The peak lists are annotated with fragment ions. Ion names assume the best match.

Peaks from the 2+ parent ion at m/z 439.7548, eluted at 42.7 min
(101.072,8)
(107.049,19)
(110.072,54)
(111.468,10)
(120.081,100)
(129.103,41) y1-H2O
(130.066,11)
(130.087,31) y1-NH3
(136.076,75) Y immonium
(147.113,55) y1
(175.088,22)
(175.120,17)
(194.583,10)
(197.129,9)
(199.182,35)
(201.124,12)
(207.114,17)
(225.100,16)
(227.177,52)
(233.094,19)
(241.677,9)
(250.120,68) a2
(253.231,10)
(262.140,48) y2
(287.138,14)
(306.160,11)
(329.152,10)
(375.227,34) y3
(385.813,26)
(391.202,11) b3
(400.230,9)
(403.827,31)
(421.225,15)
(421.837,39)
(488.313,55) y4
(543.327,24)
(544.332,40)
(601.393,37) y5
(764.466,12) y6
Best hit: NYLLLDK
Est. probability: 0.99
Elemental formula: C41H67N9O12; Theoretical neutral mass: 877.4909 Da; Error: +4.7 ppm; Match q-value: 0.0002; Source protein: NAD-specific glutamate dehydrogenase (GDH2, P33327); Residues: 1022-1028; Order not fixed by the main ion series: none

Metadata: The sample is from Saccharomyces cerevisiae. Sample conditions: material: mitochondria; genotype: wild type; method: Orbitrap Exploris 480, DDA positive mode. enzyme=trypsin. Dissociation method: HCD.